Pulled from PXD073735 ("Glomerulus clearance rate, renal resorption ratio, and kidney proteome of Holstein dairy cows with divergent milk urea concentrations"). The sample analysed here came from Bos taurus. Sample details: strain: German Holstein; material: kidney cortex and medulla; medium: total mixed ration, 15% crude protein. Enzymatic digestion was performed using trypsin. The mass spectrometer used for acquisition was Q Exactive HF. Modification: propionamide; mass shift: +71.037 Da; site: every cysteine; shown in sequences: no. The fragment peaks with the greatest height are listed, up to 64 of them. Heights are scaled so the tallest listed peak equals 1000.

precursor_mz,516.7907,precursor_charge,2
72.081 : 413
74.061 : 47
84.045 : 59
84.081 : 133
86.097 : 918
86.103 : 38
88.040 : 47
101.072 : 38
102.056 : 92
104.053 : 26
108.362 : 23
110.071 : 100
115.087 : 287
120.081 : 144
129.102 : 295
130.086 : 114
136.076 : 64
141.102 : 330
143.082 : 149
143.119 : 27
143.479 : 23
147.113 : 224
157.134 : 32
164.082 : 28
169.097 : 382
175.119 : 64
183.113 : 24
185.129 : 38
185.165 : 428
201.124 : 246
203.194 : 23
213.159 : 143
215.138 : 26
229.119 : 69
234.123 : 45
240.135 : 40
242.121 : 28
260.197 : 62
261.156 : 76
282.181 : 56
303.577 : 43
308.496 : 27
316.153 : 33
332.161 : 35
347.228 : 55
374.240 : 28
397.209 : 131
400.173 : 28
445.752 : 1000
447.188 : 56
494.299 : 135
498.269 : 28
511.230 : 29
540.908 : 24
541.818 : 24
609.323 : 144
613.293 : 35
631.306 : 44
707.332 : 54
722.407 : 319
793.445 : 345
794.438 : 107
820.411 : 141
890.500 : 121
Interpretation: AAPALDFSLK, probability 0.99
Mods: none
Monoisotopic mass: 1031.5651 Da
Precursor mass error: +1.6 ppm
Intensity explained: 70%
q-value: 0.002
Organism: Bos taurus
Neutral mass: 1031.567 Da
Identified fragments:
| m/z | ion |
|---|---|
| 147.113 | y_1 |
| 260.197 | y_2 |
| 347.228 | y_3 |
| 494.299 | y_4 |
| 609.323 | y_5 |
| 722.407 | y_6 |
| 793.445 | y_7 |
| 890.500 | y_8 |
| 445.752 | y_8^2 |
| 143.082 | b_2 |
| 240.135 | b_3 |
| 129.102 | y_1-H2O |
| 130.086 | y_1-NH3 |
| 115.087 | a_2 |
| 141.102 | internal AP-CO |
| 157.134 | internal AL-CO |
| 169.097 | internal AP |
| 183.113 | internal SL-H2O |
| 185.129 | internal AL |
| 201.124 | internal SL |
| 229.119 | internal LD |
| 282.181 | internal PAL |
| 397.209 | internal PALD |
| 631.306 | internal PALDFS |
| 84.081 | imm. K-NH3 |
| 86.097 | imm. L/I |
| 88.040 | imm. D |
| 120.081 | imm. F |